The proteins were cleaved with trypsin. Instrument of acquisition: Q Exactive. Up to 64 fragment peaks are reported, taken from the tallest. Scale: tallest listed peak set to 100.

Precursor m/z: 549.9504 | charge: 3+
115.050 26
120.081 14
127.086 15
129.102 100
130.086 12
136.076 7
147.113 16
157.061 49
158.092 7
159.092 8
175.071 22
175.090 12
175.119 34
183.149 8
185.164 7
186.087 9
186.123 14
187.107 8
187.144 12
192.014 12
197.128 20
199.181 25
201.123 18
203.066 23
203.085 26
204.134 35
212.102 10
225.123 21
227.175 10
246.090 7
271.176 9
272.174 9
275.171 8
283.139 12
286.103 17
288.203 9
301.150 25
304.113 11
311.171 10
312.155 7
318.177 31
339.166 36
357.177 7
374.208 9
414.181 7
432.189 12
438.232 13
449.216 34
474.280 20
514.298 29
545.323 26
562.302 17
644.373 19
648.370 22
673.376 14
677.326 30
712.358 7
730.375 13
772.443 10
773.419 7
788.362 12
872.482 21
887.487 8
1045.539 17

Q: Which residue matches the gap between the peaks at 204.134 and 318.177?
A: Gap of 114.043 observed, consistent with residue mass 114.043 for asparagine (N).

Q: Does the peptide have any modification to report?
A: No, none to report.

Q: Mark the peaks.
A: {"y1-H2O": 129.102, "y1-NH3": 130.086, "y1": 147.113, "a2": 175.071, "y2-H2O": 186.123, "y2-NH3": 187.107, "b2": 203.066, "y2": 204.134, "b3-H2O": 286.103, "y3-NH3": 301.150, "b3": 304.113, "y3": 318.177, "y6++": 339.166, "b7-NH3++": 357.177, "y4-NH3": 432.189, "y4": 449.216, "y5": 562.302, "y6": 677.326, "b7-H2O": 712.358, "b7": 730.375, "y7-NH3": 788.362}

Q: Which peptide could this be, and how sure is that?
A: SDTLKGQIQDIMNGK - 99%

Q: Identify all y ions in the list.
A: y1, y2, y3, y4, y5 and y6.

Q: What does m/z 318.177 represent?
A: m/z 318.177 = y3; the last 3 residues (NGK), charge 1+.

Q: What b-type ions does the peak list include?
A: b2, b3 and b7.